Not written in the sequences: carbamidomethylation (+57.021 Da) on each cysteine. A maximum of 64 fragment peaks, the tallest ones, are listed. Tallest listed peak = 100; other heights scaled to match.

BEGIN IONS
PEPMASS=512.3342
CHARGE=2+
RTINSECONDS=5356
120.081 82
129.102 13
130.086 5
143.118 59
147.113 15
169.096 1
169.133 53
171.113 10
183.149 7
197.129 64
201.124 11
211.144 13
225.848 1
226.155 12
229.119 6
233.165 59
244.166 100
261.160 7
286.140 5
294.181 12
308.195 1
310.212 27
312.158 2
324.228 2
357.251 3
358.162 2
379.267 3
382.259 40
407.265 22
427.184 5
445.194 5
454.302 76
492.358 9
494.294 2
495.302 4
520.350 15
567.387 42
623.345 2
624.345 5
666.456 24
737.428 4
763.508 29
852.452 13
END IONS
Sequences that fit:
  LFPVIPLPK 99%
Chemical formula: C53H86N10O10
Theoretical neutral mass: 1022.6528 Da
Precursor mass error: +1.0 ppm
Explained intensity: 82%
Bonds covered: 7 of 8
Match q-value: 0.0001
Order not shown by the fragments: L1-F2
Labelled peaks: {"y2": 244.166, "imm(F)": 120.081, "y4": 454.302, "internal PV": 197.129, "a2": 233.165, "internal PV-CO": 169.133, "y5": 567.387, "y7++": 382.259, "y7": 763.508, "internal PVI": 310.212, "y6": 666.456, "internal PVIP": 407.265, "y1": 147.113, "internal PVIPL": 520.350, "y1-H2O": 129.102, "internal IP": 211.144, "y2-H2O": 226.155, "b2": 261.160, "internal IP-CO": 183.149, "y1-NH3": 130.086, "y3": 357.251, "internal IPL": 324.228, "internal PLP": 308.195}

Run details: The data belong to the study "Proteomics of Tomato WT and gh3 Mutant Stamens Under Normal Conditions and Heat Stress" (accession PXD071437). Sample from Solanum lycopersicum. Proteins were cut into peptides with trypsin. Instrument = Q Exactive.